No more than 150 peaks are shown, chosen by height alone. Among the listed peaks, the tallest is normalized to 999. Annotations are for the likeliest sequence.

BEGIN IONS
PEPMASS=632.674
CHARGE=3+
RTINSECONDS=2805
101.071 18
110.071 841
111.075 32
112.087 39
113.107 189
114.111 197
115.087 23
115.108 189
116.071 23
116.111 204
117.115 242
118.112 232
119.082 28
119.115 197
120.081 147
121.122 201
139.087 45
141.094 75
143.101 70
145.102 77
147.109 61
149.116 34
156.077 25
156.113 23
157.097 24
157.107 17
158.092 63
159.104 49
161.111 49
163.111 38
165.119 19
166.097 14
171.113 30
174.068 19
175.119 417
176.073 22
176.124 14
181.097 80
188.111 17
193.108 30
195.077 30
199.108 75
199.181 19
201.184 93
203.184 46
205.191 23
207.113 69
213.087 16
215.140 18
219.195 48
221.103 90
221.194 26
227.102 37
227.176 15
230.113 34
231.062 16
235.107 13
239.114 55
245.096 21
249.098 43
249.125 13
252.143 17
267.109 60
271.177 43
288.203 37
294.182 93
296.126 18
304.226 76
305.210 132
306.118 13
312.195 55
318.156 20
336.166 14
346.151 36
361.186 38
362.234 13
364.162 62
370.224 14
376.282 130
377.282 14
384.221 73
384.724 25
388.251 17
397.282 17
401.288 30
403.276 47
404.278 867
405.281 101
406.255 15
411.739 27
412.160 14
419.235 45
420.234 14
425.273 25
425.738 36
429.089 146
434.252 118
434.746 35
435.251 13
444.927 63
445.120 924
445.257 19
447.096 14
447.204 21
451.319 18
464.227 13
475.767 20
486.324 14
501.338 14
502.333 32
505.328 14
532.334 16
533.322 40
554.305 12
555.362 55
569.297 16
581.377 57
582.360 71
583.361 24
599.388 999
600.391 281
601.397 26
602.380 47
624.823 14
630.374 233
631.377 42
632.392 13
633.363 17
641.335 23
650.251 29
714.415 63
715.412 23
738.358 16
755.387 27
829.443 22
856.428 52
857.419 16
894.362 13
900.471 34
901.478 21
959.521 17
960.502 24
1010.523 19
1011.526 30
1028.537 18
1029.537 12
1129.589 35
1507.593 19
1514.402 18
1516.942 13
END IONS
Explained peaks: 175.119: y1 +R | 288.203: y2 +L | 401.288: y3 +L | 502.333: y4 +T | 599.388: y5 +P | 714.415: y6 +D | 829.443: y7 +D | 900.471: y8 +A | 1028.537: y9 +Q | 1129.589: y10 +T | 404.278: b1 +[iTRAQ8plex]-V | 501.338: b2 +P | 630.374: b3 +E | 384.221: b4^2 +H | 434.746: b5^2 +T | 157.107: y1-18 | 158.092: y1-17 | 271.177: y2-17 | 581.377: y5-18 | 582.360: y5-17 | 1010.523: y9-18 | 624.823: y11-18^2 | 738.358: y13-17^2 | 425.738: b5-18^2 | 376.282: a1 | 602.380: a3 | 171.113: internal PT-28 | 181.097: internal PT-18 | 199.108: internal PT | 199.181: internal LL-28 | 213.087: internal DP | 215.140: internal TL | 221.103: internal HT-18 | 227.102: internal PE | 227.176: internal LL | 230.113: internal TQ | 231.062: internal DD | 239.114: internal HT | 249.098: internal EH-18 | 267.109: internal EH | 294.182: internal PTL-18 | 312.195: internal PTL | 346.151: internal PEH-18 | 364.162: internal PEH | 425.273: internal PTLL | 101.071: immonium Q | 110.071: immonium H | 112.087: immonium R-17 | 305.210: cleaved tag | 113.107: reporter ion | 114.111: reporter ion | 115.108: reporter ion | 116.111: reporter ion | 117.115: reporter ion | 118.112: reporter ion | 119.115: reporter ion | 121.122: reporter ion | 111.075: immonium H 13C | 176.124: y1 13C | 377.282: a1 13C | 384.724: b4^2 13C | 405.281: b1 13C | 435.251: b5^2 13C | 583.361: y5-17 13C | 600.391: y5 13C | 601.397: y5 13C2 | 631.377: b3 13C | 632.392: b3 13C2 | 715.412: y6 13C | 901.478: y8 13C | 1029.537: y9 13C
Top candidate: [iTRAQ8plex]-VPEHTQADDPTLLR
Posterior probability: 99%
Modifications: an iTRAQ 8-plex tag on the N-terminus
Theoretical neutral mass: 1895.0055 Da
Matched intensity: 68%
Cleavages seen: 13 of 13
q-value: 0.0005
Protein: Translation initiation factor eIF2B subunit delta (Eif2b4, Q63186)
Protein positions: 144-157
Neutral mass: 1895.000 Da

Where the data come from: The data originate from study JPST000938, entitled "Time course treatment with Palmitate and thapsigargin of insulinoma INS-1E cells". The biological material was derived from Rattus rattus. Experimental condition: material: INS-1E insulinoma cells; strain: INS-1E. Protein cleavage by trypsin. Instrument used: LTQ Orbitrap Velos. Fragmentation used: HCD.